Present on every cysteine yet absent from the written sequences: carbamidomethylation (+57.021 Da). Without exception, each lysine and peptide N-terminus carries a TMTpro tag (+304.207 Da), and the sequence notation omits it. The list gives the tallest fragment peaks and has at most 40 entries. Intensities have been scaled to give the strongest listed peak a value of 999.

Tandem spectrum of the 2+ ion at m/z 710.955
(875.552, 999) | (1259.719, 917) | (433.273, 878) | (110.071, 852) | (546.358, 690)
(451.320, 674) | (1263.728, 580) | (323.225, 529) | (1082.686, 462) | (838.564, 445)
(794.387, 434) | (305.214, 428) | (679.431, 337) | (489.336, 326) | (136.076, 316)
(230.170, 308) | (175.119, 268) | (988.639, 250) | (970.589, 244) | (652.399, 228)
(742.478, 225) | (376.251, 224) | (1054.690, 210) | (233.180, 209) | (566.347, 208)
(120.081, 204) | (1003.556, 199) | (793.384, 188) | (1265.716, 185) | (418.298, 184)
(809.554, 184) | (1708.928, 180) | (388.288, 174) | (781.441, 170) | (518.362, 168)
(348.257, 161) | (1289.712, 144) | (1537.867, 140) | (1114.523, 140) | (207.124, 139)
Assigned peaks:
451.320 → y1 +K
566.347 → y2 +D
679.431 → y3 +L
875.552 → y5 +PV
988.639 → y6 +L
433.273 → b1 +Q
546.358 → b2 +L
742.478 → b4 +PV
970.589 → b6 +LD
518.362 → a2
305.214 → cleaved tag
Peptide matches:
1. QLPVLDK, 99%
Mods: only the fixed ones
Chemical formula: C53[13C]14H115N11[15N]4O17
Monoisotopic mass: 1419.8946 Da
Cleavages seen: 5 of 6
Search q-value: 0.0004
Measured neutral mass: 1419.895 Da
Stretches of unproven order: P3-V4

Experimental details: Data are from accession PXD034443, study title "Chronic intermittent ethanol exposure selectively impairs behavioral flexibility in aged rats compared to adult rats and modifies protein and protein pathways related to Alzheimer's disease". The sample derives from Rattus norvegicus. Sample details: material: hippocampus; time: aged (70 weeks old at start); tmt mix: ethanol gavage and water gavage rats; fraction: 14. Digestion of the proteins employed trypsin. Measurements were performed with Q Exactive HF as the instrument.